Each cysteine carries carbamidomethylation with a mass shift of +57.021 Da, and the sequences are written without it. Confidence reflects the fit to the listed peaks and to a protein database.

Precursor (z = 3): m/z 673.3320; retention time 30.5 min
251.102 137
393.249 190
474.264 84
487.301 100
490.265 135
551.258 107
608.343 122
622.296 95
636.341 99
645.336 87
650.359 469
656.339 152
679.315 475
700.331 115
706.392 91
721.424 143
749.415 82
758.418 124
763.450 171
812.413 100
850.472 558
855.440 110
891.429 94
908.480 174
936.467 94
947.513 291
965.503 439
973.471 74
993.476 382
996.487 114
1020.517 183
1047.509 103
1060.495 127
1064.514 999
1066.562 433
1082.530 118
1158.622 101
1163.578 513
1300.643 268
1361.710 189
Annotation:
- y4, 551.258
- y5, 622.296
- y6, 679.315
- y10, 993.476
- y11, 1064.514
- y12, 1163.578
- y13, 1300.643
- b11, 1082.530
Best match: GFNASQLHVAGSGIGAFNDR
Match probability: 0.90
PTMs: none
Formula: C87H132N28O28
Monoisotopic mass: 2016.9766 Da
Error: -1.2 ppm
Bonds covered: 8 of 19
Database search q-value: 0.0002
Order not fixed by the main ion series: G1-L7, S12-I14, F17-R20

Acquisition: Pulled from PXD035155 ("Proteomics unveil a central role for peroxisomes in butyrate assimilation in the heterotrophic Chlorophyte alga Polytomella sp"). The biological source of the sample is Polytomella sp. SAG 198.80. Sample details: strain: SAG 198.80; material: cells; medium: HBP medium with butyrate (1 gC/L); time: exponential growth phase. Digestion enzyme: trypsin. What were the spectra measured on? Q Exactive HF.